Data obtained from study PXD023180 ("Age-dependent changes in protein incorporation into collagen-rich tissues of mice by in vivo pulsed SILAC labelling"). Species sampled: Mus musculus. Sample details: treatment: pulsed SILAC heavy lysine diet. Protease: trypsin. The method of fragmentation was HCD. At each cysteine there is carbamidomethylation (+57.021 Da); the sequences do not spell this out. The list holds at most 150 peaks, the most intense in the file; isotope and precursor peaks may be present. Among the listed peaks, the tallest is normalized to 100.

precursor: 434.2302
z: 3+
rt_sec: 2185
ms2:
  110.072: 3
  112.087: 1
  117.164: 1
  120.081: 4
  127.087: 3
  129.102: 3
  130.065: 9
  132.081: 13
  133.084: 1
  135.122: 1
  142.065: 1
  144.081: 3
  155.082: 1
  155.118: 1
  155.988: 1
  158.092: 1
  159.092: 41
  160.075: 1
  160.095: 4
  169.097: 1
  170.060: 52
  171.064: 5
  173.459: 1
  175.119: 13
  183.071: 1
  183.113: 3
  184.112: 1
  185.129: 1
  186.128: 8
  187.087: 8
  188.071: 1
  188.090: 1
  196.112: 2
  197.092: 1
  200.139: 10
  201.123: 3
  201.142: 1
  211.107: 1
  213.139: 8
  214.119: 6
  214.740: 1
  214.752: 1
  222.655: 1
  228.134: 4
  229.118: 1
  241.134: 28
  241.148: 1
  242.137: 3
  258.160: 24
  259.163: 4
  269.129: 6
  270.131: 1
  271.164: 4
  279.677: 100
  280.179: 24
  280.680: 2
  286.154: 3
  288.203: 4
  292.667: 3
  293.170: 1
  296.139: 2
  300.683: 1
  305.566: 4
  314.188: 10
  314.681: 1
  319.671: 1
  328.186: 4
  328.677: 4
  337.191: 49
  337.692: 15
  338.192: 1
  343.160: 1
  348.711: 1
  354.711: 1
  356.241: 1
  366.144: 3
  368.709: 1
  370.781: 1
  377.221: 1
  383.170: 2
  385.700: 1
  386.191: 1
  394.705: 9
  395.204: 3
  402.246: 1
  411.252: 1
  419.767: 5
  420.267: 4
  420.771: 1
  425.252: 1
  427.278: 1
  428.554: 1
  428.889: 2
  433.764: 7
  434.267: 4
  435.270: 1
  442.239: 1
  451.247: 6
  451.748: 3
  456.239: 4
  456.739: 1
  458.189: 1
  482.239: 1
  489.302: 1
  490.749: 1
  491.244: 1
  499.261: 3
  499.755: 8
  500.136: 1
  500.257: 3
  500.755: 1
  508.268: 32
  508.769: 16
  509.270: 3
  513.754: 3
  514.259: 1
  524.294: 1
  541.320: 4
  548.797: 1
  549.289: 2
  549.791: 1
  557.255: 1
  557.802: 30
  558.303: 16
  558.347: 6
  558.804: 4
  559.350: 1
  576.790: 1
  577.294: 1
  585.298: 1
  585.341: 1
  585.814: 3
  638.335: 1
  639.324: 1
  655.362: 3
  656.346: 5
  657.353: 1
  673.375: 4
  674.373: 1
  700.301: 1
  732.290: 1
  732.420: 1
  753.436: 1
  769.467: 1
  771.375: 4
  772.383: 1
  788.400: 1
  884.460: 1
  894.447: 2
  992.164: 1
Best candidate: WVNLDN[Deamidated]NRIR, probability 99%
Mass error: +0.3 ppm | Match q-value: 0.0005 | Order taken from the database: none
Identified fragments: 112.087 -> immonium R-NH3; 158.092 -> y1-NH3+; 159.092 -> immonium W; 160.095 -> immonium W M+1; 175.119 -> y1+; 200.139 -> internal NL-CO; 201.123 -> internal LD-CO; 201.142 -> internal NL-CO M+1; 214.119 -> internal VN; 222.655 -> y3++; 228.134 -> internal NL; 229.118 -> internal LD; 258.160 -> a2+; 259.163 -> a2+ M+1; 271.164 -> y4-NH3++; 279.677 -> y4++; 280.179 -> y4++ M+1; 280.680 -> y4++ M+2; 286.154 -> b2+; 288.203 -> y2+; 328.677 -> y5-NH3++; 337.191 -> y5++; 337.692 -> y5++ M+1; 338.192 -> y5++ M+2; 343.160 -> internal NLD; 383.170 -> b3-NH3+; 385.700 -> y6-H2O++; 386.191 -> y6-NH3++; 394.705 -> y6++; 395.204 -> y6++ M+1; 427.278 -> y3-NH3+; 428.554 -> p-NH3+++; 442.239 -> y7-H2O++; 451.247 -> y7++; 451.748 -> y7++ M+1; 458.189 -> internal NLDN[Deamidated]; 499.261 -> y8-H2O++; 499.755 -> y8-NH3++; 500.257 -> y8-NH3++ M+1; 500.755 -> y8-NH3++ M+2; 508.268 -> y8++; 508.769 -> y8++ M+1; 509.270 -> y8++ M+2; 541.320 -> y4-NH3+; 548.797 -> y9-H2O++; 549.289 -> y9-NH3++; 549.791 -> y9-NH3++ M+1; 557.802 -> y9++; 558.303 -> y9++ M+1; 558.347 -> y4+; 558.804 -> y9++ M+2; 559.350 -> y4+ M+1; 656.346 -> y5-NH3+; 657.353 -> y5-NH3+ M+1; 673.375 -> y5+; 674.373 -> y5+ M+1; 771.375 -> y6-NH3+; 772.383 -> y6-NH3+ M+1; 788.400 -> y6+; 884.460 -> y7-NH3+